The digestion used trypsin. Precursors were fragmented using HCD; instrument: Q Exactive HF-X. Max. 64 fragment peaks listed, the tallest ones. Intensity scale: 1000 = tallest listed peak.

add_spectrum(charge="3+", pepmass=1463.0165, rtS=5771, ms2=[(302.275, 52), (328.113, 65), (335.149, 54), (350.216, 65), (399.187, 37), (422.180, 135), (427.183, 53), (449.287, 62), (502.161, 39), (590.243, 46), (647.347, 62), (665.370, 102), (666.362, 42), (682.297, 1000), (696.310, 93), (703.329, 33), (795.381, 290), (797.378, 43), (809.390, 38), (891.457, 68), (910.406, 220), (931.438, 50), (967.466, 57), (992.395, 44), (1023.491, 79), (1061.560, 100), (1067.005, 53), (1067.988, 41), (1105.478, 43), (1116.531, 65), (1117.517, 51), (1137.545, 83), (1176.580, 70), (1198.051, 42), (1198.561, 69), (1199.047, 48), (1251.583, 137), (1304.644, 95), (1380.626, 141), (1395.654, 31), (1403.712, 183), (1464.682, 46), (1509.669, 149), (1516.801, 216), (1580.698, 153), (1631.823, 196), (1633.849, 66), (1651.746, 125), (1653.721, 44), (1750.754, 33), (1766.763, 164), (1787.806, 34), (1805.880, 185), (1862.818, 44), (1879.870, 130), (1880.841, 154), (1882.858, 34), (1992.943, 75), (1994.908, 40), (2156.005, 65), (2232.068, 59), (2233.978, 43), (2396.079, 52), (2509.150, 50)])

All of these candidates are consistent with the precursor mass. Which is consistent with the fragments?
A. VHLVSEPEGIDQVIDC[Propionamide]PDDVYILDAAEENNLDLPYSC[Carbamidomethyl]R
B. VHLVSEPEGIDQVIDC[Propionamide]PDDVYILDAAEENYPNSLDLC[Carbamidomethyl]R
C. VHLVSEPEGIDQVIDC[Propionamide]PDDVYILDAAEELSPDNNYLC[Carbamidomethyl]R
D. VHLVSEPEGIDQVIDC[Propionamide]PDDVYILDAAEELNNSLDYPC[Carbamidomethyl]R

A, sequence VHLVSEPEGIDQVIDC[Propionamide]PDDVYILDAAEENNLDLPYSC[Carbamidomethyl]R. Ion types: b and y; matched: 31 for A, 26 for B, 25 for C and 26 for D.

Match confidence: highly likely
Assigned peaks: 682.30 = y5; 795.38 = y6; 910.41 = y7; 1516.80 = b14; 1631.82 = b15; 1805.88 = b16; 1403.71 = b13; 1766.76 = y15; 1580.70 = y13; 1509.67 = y12; 1380.63 = y11; 1251.58 = y10; 422.18 = y3; 1879.87 = y16; 1651.75 = y14; 665.37 = b6; 1061.56 = b10; 1304.64 = b12; 1137.55 = y9; 1023.49 = y8; 1992.94 = y17; 1176.58 = b11; 1198.56 = b21^2+ isotope; 891.46 = b8; 1116.53 = b20^2+; 328.11 = int. PDD; 350.22 = b3; 2156.01 = y18; 449.29 = b4; 647.35 = b6-H2O; 2232.07 = b20; 335.15 = y2; 427.18 = int. PDDV; 1067.01 = b19^2+; 931.44 = y16-H2O^2+; 590.24 = int. PDDVY; 1862.82 = y16-NH3; 1198.05 = b21^2+; 502.16 = int. DC[Propionamide]PD; 1787.81 = b32-H2O^2+; 703.33 = int. PDDVYI; 1395.65 = b25-NH3^2+